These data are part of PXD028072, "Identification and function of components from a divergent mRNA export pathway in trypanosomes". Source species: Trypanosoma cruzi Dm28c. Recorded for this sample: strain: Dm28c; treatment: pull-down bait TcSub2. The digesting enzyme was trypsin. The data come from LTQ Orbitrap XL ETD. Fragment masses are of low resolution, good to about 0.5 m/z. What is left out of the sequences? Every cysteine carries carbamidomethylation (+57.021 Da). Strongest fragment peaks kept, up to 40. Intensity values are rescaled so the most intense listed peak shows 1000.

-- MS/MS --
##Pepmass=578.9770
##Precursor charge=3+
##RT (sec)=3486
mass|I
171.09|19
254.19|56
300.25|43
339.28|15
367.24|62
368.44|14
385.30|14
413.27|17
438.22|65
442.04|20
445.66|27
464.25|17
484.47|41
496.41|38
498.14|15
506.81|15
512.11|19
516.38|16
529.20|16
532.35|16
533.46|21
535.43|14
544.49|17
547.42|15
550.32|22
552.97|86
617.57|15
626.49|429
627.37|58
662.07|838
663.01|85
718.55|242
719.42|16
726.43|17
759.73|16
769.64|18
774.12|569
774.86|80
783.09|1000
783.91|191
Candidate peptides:
1. GLT[+27.9949]IAFLTDEEKEIK (0.85)
Formula: C78H127N17O27
Mass error: +0.3 ppm
Matched intensity: 79%
Backbone bonds with an ion: 7 of 14
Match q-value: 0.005
Protein's organism: Trypanosoma cruzi
Annotated peaks: b3 at 300.25, y7^2 at 445.66, b5 at 484.47, y8^2 at 496.41, y9^2 at 552.97, y10^2 at 626.49, y11^2 at 662.07, y12^2 at 718.55, y13-18^2 at 774.12, y13-17^2 at 774.86, y13^2 at 783.09